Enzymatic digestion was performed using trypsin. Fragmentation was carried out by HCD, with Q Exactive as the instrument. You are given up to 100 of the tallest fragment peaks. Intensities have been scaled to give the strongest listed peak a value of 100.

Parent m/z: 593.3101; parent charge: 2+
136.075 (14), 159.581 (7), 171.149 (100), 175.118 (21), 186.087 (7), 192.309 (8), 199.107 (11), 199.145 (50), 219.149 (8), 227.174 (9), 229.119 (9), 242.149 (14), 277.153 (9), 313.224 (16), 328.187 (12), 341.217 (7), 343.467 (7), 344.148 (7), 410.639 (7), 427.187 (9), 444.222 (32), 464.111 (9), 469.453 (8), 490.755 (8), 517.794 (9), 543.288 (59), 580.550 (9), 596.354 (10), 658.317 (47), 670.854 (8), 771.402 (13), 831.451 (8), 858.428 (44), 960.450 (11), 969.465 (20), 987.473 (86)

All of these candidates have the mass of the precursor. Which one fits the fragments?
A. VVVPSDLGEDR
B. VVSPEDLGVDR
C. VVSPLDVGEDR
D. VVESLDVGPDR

D: VVESLDVGPDR.

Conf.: very strong, 99%
Ions assigned:
171.149 → a2
175.118 → y1
199.145 → b2
229.119 → int(VE)
328.187 → b3
427.187 → y4-NH3
444.222 → y4
543.288 → y5
658.317 → y6
771.402 → y7
858.428 → y8
969.465 → y9-H2O
987.473 → y9